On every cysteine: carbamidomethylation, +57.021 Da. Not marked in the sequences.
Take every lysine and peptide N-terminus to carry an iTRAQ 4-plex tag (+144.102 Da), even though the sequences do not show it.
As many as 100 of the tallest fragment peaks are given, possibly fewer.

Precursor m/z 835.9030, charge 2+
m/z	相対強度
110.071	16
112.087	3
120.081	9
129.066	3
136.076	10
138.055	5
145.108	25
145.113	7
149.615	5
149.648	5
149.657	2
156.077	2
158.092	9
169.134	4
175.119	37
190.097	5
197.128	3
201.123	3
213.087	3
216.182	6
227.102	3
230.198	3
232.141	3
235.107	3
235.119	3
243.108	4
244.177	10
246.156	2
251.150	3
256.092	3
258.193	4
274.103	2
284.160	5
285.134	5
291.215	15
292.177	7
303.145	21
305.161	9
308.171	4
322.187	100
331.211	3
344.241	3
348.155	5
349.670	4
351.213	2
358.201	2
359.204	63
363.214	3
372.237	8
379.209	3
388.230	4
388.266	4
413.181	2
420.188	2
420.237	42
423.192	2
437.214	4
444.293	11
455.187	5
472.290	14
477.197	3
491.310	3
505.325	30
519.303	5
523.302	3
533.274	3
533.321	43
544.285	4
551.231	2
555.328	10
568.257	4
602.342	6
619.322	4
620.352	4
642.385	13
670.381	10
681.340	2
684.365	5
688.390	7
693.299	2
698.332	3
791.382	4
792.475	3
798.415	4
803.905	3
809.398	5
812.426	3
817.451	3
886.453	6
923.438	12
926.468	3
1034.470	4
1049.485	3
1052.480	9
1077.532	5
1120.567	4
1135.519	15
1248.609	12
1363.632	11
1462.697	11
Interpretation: VDIM(+15.99)ENQIMDFR (prob. 0.99)
Molecular formula: C68[13C]3H115N18[15N]O23S2 | Calculated monoisotopic mass: 1669.7926 Da | Precursor mass error: -0.7 ppm | Source protein: Glutathione S-transferase Mu 5 (Gstm5, P48774)
What each peak is:
175.119	y1
322.187	y2
437.214	y3
568.257	y4
681.340	y5
809.398	y6
923.438	y7
1052.480	y8
244.177	b1
359.204	b2
472.290	b3
619.322	b4
158.092	y1-NH3
305.161	y2-NH3
420.188	y3-NH3
551.231	y4-NH3
791.382	y6-H2O
1034.470	y8-H2O
1135.519	y9-CH4SO
1248.609	y10-CH4SO
1363.632	y11-CH4SO
555.328	b4-CH4SO
684.365	b5-CH4SO
798.415	b6-CH4SO
926.468	b7-CH4SO
216.182	a1
331.211	a2
444.293	a3
803.905	p-CH4SO 2+
112.087	R-NH3 immonium
120.081	F immonium
145.108	tag ion

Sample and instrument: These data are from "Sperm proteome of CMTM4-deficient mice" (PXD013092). The sample was prepared from Mus musculus. The sample: material: sperm; itraq mix: Cmtm4 knockout and wild type. Proteins were digested with trypsin. Spectrometer: Q Exactive.